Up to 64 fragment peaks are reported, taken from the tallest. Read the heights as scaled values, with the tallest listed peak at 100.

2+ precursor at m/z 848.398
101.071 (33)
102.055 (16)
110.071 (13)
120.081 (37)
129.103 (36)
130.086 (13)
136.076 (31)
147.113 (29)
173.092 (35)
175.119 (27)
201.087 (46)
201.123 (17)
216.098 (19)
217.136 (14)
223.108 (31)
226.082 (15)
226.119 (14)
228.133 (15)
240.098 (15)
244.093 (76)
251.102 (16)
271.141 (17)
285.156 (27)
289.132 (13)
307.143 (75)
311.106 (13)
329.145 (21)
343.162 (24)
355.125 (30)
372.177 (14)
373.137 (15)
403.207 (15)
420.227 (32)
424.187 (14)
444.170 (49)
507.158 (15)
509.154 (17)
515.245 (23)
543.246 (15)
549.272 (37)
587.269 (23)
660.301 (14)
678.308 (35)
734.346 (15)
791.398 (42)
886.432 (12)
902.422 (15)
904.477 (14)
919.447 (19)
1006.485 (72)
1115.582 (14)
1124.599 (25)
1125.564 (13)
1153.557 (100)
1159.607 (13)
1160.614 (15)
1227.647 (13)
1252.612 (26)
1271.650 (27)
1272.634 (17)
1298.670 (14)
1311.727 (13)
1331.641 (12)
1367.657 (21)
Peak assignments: 101.071 = immonium Q, 102.055 = immonium E, 120.081 = immonium F, 129.103 = y1-H2O, 130.086 = y1-NH3, 147.113 = y1, 173.092 = a2, 201.087 = b2, 216.098 = internal SQ, 244.093 = internal QD, 289.132 = y2-H2O, 307.143 = y2, 329.145 = b3, 343.162 = internal QDV, 355.125 = internal EQD-H2O, 372.177 = internal LEE, 373.137 = internal EQD, 403.207 = y3-NH3, 420.227 = y3, 444.170 = b4, 515.245 = a5, 543.246 = b5, 549.272 = y4, 660.301 = y5-H2O, 678.308 = y5, 791.398 = y6, 902.422 = y7-NH3, 919.447 = y7, 1006.485 = y8, 1153.557 = y9, 1252.612 = y10, 1367.657 = y11
Top candidate: AEQDVFSQLEEIC[+57.0215]K
Confidence: 99%
PTMs: carbamidomethylation on C13; Monoisotopic mass: 1694.7822 Da; Explained intensity: 66%; Bonds covered: 12 of 13; Species: Vibrio cholerae; Neutral mass: 1694.781 Da; Residues whose order the peaks leave open: A1-E2

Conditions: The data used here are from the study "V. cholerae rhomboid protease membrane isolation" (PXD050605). The sample is from Vibrio cholerae O1 biovar El Tor str. N16961. Experimental condition: strain: N16961; material: membrane fraction; fraction: gel band 10. The digesting enzyme was trypsin. Mass spectrometer: Orbitrap Fusion Lumos.